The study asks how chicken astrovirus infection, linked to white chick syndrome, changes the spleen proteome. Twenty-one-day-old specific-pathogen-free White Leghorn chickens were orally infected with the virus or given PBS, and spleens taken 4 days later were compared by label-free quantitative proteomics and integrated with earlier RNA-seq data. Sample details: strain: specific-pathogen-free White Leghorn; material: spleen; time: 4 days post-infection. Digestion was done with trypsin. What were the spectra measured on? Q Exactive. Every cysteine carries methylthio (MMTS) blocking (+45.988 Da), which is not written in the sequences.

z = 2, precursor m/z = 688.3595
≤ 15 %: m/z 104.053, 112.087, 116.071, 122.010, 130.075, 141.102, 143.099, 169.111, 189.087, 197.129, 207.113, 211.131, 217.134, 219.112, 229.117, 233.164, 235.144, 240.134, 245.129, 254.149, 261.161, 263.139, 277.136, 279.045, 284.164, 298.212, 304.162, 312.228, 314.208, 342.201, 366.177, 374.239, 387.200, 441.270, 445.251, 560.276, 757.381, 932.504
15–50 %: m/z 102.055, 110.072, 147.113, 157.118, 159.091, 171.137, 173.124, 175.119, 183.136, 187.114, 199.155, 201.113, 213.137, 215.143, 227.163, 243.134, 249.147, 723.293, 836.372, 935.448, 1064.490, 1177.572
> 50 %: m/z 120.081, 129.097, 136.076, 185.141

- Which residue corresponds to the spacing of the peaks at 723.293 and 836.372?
  It works out to 113.079, which fits leucine or isoleucine (L/I) (residue mass 113.084).

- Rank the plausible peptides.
  VVIEVICENVGR
Confidence: 99%
Runners-up: -

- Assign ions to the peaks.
  y_1 (175.12) | y_4 (445.25) | y_6 (723.29) | y_7 (836.37) | y_8 (935.45) | y_9 (1064.49) | y_10 (1177.57) | b_3 (312.23) | b_4 (441.27) | imm E (102.06) | imm R-NH3 (112.09)

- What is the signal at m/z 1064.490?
  The m/z 1064.490 peak is y_9, meaning the last 9 residues (EVICENVGR), charge 1+.

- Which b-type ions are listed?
  b3 and b4.

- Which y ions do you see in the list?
  y1, y4, y6, y7, y8, y9 and y10.